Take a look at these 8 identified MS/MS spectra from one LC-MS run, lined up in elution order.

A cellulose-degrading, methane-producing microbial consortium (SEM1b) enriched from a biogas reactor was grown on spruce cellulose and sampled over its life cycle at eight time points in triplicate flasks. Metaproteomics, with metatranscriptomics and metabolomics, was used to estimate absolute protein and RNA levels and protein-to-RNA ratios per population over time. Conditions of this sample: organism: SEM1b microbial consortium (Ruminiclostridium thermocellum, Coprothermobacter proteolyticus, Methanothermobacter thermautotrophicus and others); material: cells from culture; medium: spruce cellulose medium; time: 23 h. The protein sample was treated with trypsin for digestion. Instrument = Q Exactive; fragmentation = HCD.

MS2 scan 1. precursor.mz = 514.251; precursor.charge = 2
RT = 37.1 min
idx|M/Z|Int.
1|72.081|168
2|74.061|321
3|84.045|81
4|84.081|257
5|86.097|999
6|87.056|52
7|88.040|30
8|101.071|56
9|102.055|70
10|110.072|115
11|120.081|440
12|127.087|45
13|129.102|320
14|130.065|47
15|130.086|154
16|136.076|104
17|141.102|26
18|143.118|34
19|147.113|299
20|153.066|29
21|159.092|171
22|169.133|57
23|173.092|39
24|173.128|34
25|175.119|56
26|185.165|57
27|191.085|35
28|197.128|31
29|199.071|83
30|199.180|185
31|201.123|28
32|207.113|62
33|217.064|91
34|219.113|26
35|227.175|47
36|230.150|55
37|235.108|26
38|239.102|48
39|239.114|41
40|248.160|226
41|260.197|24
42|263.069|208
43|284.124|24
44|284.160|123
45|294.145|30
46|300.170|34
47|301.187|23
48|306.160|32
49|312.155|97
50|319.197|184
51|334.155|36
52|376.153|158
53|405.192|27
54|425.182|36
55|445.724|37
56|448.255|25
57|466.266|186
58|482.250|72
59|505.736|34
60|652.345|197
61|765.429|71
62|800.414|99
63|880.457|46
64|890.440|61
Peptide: M(ox)DLWFATK
Conf.: 0.99
Chemical formula: C48H70N10O13S
Species: Thermoclostridium stercorarium
Assigned peaks: {"y1": 147.113, "y2": 248.160, "y3": 319.197, "y4": 466.266, "y5": 652.345, "y6": 765.429, "y7": 880.457, "b2": 263.069, "b3": 376.153, "y1-H2O": 129.102, "y1-NH3": 130.086, "y2-H2O": 230.150, "y3-H2O": 301.187, "y4-H2O": 448.255, "b2-CH4SO": 199.071, "b3-CH4SO": 312.155, "prec-CH4SO++": 482.250, "prec-NH3++": 505.736, "internal AT": 173.092, "internal FA": 219.113, "internal LW": 300.170, "internal WF-CO": 306.160, "internal WF": 334.155, "internal WFA": 405.192, "immonium T": 74.061, "immonium K-NH3": 84.081, "immonium L/I": 86.097, "immonium D": 88.040, "immonium F": 120.081, "immonium W": 159.092}

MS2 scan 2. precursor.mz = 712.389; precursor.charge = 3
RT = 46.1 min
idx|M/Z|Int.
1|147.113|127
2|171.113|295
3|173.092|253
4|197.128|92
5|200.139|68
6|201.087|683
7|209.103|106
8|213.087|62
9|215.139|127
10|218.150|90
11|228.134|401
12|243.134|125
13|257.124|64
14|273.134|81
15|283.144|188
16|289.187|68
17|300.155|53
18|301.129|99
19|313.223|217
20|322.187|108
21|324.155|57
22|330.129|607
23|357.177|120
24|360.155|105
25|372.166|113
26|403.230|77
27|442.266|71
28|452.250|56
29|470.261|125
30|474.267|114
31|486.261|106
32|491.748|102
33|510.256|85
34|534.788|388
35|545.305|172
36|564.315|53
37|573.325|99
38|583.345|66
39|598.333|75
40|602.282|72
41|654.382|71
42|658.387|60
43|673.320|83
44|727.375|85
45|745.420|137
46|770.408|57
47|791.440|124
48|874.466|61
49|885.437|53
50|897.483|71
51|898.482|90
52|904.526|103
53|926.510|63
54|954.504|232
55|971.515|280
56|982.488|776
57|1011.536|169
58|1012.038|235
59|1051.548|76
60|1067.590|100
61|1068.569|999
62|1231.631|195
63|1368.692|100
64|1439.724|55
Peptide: IGGLELLAHYPPESLAANAAK
Conf.: 0.99
Chemical formula: C97H155N25O29
Species: Coprothermobacter proteolyticus
Assigned peaks: {"y1": 147.113, "y2": 218.150, "y3": 289.187, "y4": 403.230, "y5": 474.267, "y6": 545.305, "y7": 658.387, "y8": 745.420, "y9": 874.466, "y10": 971.515, "y10++": 486.261, "y11": 1068.569, "y11++": 534.788, "y12": 1231.631, "y13": 1368.692, "y14": 1439.724, "y20++": 1011.536, "b2": 171.113, "b3": 228.134, "b5": 470.261, "b6": 583.345, "b9": 904.526, "b10": 1067.590, "y11-NH3": 1051.548, "b5-H2O": 452.250, "a3": 200.139, "a5": 442.266, "internal AH": 209.103, "internal LE-CO": 215.139, "internal LE": 243.134, "internal AAN": 257.124, "internal HY-CO": 273.134, "internal GLE": 300.155, "internal HY": 301.129, "internal LAH": 322.187, "internal PPE": 324.155, "internal GGLE": 357.177, "internal AHY": 372.166, "y20++ M+1": 1012.038}

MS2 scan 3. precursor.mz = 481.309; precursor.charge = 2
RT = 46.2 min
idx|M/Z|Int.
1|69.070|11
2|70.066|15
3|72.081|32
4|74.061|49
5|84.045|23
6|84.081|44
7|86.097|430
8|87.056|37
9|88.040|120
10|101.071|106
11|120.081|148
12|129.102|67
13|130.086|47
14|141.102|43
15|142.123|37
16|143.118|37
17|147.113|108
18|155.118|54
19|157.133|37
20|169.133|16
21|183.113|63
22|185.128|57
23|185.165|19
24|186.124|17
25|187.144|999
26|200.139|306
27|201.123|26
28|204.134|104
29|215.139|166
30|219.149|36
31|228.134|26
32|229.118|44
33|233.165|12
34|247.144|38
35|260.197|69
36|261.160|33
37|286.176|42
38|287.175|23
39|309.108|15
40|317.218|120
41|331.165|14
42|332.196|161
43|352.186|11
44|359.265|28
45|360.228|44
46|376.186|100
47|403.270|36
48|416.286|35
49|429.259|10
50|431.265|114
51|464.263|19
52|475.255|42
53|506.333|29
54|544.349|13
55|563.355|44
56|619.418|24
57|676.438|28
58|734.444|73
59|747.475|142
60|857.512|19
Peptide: TIALFVIGK
Conf.: 0.99
Chemical formula: C47H80N10O11
Species: Tepidanaerobacter acetatoxydans
Assigned peaks: {"y1": 147.113, "y2": 204.134, "y3": 317.218, "y4": 416.286, "y5": 563.355, "y6": 676.438, "y7": 747.475, "b2": 215.139, "b3": 286.176, "y1-H2O": 129.102, "y1-NH3": 130.086, "y2-H2O": 186.124, "a1": 74.061, "a2": 187.144, "internal IA-CO": 157.133, "internal IA": 185.128, "internal FV-CO": 219.149, "internal LF-CO": 233.165, "internal FV": 247.144, "internal LF": 261.160, "internal ALF": 332.196, "internal LFV": 360.228, "internal ALFV": 431.265, "immonium V": 72.081, "immonium K-NH3": 84.081, "immonium L/I": 86.097, "immonium F": 120.081}

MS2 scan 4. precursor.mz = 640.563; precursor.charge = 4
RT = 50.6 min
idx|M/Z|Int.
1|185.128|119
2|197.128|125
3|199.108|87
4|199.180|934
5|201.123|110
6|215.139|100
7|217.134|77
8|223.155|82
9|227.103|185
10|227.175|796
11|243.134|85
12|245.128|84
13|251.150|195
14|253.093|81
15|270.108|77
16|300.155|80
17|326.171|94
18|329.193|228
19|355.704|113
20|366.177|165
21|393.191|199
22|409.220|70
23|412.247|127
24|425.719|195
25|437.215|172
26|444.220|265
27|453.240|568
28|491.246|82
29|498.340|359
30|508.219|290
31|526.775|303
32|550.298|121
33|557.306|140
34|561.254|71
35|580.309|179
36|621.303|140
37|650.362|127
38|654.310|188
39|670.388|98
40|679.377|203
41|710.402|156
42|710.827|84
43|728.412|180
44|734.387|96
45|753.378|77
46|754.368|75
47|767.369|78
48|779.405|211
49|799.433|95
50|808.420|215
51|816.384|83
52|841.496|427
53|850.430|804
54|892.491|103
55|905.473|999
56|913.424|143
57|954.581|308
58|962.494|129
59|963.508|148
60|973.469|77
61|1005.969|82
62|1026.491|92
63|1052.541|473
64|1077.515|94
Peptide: LADIHLQLDFDHDYELLDAM(ox)R
Conf.: 0.90
Chemical formula: C113H171N29O37S
Assigned peaks: {"y3": 393.191, "y4": 508.219, "y5": 621.303, "y6": 734.387, "y8": 1026.491, "b2": 185.128, "b3": 300.155, "b5": 550.298, "b13++": 767.369, "b15++": 913.424, "y3-CH4SO": 329.193, "y4-CH4SO": 444.220, "y5-CH4SO": 557.306, "y6-CH4SO": 670.388, "y7-CH4SO": 799.433, "y8-CH4SO": 962.494, "y9-CH4SO": 1077.515}
Looks chimeric with: LIFPEVYLER (2+), giving b2 227.175, y4 580.309, y5 679.377, y6 808.420, y7 905.473, y8 1052.541

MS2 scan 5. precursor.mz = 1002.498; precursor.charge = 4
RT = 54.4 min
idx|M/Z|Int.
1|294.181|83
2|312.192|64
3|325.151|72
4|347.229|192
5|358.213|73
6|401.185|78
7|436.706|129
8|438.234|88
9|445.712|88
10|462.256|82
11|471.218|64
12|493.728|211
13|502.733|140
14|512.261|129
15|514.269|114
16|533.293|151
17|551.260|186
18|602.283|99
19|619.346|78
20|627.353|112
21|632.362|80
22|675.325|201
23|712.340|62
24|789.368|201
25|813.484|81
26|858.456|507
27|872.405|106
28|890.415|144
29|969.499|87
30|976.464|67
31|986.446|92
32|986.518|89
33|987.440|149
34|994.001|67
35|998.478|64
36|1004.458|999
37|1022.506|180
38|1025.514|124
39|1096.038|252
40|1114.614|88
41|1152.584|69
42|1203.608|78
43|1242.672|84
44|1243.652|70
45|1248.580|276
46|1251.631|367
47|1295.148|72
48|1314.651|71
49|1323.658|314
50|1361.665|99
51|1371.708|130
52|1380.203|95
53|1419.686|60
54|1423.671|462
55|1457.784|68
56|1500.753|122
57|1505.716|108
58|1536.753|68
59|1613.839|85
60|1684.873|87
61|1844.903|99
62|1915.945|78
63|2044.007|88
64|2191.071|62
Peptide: HLNFYNTNPFIGSPTIFGAAC(cam)ALEEQKQPEVADSIK
Conf.: 0.99
Chemical formula: C180H272N46O56S
Species: Coprothermobacter proteolyticus
Assigned peaks: {"y3": 347.229, "y4": 462.256, "y5": 533.293, "y6": 632.362, "y8": 858.456, "y9": 986.518, "y10": 1114.614, "y11": 1242.672, "y12": 1371.708, "y13": 1500.753, "y14": 1613.839, "y15": 1684.873, "y16": 1844.903, "y17": 1915.945, "y18++": 994.001, "y19": 2044.007, "y19++": 1022.506, "y20": 2191.071, "y20++": 1096.038, "y21++": 1152.584, "y23++": 1251.631, "y24++": 1295.148, "y25++": 1323.658, "y26++": 1380.203, "y27+++": 969.499, "b4": 512.261, "b5": 675.325, "b6": 789.368, "b7": 890.415, "b7++": 445.712, "b8": 1004.458, "b8++": 502.733, "b9++": 551.260, "b10": 1248.580, "b11": 1361.665, "b13": 1505.716, "y25-H2O++": 1314.651, "b7-H2O": 872.405, "b7-H2O++": 436.706, "b8-H2O": 986.446, "b8-NH3": 987.440, "b8-H2O++": 493.728, "a8": 976.464, "internal PTI-H2O": 294.181, "internal PTI": 312.192, "internal PFI": 358.213}

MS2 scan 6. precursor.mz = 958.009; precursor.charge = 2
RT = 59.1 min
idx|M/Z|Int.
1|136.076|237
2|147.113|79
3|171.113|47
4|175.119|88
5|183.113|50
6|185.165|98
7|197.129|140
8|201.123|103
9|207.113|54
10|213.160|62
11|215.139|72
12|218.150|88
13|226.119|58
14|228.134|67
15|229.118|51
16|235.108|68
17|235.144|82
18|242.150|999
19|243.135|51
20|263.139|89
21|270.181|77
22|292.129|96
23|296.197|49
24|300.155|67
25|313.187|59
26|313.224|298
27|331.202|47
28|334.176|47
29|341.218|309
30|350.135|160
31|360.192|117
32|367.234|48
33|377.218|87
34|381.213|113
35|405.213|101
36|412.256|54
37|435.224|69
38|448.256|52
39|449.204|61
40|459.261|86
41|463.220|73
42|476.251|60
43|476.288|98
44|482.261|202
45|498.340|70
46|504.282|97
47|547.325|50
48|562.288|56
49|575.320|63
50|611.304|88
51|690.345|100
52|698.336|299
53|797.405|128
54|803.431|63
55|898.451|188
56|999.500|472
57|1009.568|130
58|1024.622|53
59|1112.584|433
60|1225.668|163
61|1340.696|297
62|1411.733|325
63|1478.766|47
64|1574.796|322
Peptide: AGLVYADIITTVSETYAK
Conf.: 0.99
Chemical formula: C87H139N19O29
Species: Acetivibrio thermocellus
Assigned peaks: {"y1": 147.113, "y2": 218.150, "y3": 381.213, "y4": 482.261, "y5": 611.304, "y6": 698.336, "y7": 797.405, "y8": 898.451, "y9": 999.500, "y10": 1112.584, "y11": 1225.668, "y12": 1340.696, "y13": 1411.733, "y14": 1574.796, "b3": 242.150, "b4": 341.218, "b5": 504.282, "b6": 575.320, "b7": 690.345, "b8": 803.431, "y2-NH3": 201.123, "a4": 313.224, "a5": 476.288, "a6": 547.325, "internal GL": 171.113, "internal LV-CO": 185.165, "internal IT-H2O": 197.129, "internal YA-CO": 207.113, "internal LV": 213.160, "internal IT": 215.139, "internal DI": 229.118, "internal YA": 235.108, "internal VY-CO": 235.144, "internal VY": 263.139, "internal GLV": 270.181, "internal ADI": 300.155, "internal VYA": 334.176, "internal YAD": 350.135, "internal VYAD": 449.204, "internal YADI": 463.220, "immonium Y": 136.076}

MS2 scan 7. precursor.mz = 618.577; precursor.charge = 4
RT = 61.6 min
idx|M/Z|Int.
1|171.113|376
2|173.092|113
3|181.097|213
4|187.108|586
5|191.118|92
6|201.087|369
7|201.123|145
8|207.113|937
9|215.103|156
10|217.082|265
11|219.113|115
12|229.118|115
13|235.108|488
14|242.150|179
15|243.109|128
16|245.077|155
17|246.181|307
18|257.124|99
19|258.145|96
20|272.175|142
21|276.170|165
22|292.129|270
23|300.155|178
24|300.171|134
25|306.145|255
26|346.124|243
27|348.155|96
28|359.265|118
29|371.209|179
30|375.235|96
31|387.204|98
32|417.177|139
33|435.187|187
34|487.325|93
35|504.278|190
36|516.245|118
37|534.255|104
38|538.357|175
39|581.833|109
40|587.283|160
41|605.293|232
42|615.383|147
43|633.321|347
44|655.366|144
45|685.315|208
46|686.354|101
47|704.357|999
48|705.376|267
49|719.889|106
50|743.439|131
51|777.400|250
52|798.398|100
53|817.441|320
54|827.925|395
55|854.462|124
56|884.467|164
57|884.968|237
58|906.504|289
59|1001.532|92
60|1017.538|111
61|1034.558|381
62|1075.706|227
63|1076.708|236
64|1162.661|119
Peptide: AVSFAEVLTDEFKQYQQQIVK
Conf.: 0.98
Chemical formula: C113H175N27O35
Species: Acetivibrio thermocellus
Assigned peaks: {"y2": 246.181, "y3": 359.265, "y4": 487.325, "y5": 615.383, "y6": 743.439, "y7": 906.504, "y8": 1034.558, "y9": 1162.661, "y9++": 581.833, "y10++": 655.366, "y11++": 719.889, "y12++": 777.400, "y13++": 827.925, "y14++": 884.467, "b2": 171.113, "b3": 258.145, "b6": 605.293, "b7": 704.357, "b8": 817.441, "y8-NH3": 1017.538, "b4-H2O": 387.204, "b6-H2O": 587.283, "b7-H2O": 686.354, "internal AEV": 300.155, "internal SFA": 306.145, "internal TDE": 346.124, "internal FAE": 348.155, "internal SFAE": 435.187, "y14++ M+1": 884.968}

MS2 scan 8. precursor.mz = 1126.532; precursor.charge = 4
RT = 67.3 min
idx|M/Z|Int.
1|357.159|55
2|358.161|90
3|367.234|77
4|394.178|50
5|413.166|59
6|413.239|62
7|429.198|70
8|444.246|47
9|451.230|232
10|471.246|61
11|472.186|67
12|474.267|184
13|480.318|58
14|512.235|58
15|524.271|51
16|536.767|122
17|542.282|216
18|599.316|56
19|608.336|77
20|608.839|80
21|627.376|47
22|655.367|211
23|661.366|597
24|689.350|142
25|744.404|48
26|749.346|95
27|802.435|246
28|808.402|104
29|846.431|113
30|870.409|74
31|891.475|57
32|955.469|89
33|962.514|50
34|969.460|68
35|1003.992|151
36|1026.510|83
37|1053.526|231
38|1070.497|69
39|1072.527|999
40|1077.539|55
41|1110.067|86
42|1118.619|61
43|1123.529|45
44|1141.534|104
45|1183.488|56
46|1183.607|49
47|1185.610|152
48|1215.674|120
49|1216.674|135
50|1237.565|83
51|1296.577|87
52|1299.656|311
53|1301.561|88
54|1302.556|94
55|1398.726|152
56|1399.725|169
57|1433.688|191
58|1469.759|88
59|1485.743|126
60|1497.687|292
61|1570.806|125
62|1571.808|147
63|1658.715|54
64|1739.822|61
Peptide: STM(ox)ENFDKDVLKSDIPVAVLFYTESC(cam)PVC(cam)DAFM(ox)PIFER
Conf.: 0.90
Chemical formula: C200H304N46O64S4
Species: Acetivibrio thermocellus
Assigned peaks: {"y3": 451.230, "y5": 661.366, "y6": 808.402, "y7": 955.469, "y8": 1026.510, "y9": 1141.534, "y10": 1301.561, "y12": 1497.687, "y12++": 749.346, "b10": 1183.488, "b11": 1296.577, "b15": 1739.822, "b15++": 870.409, "b18++": 1003.992, "b19++": 1053.526, "b20++": 1110.067, "b21++": 1183.607, "y6-CH4SO": 744.404, "y7-CH4SO": 891.475, "y8-CH4SO": 962.514, "y9-CH4SO": 1077.539, "y9-H2O": 1123.529, "y10-CH4SO": 1237.565, "y12-CH4SO": 1433.688, "internal C(cam)PV": 357.159, "internal PVAV": 367.234, "internal LKSD": 444.246, "internal PVC(cam)D": 472.186, "internal PVAVL": 480.318, "y10 M+1": 1302.556}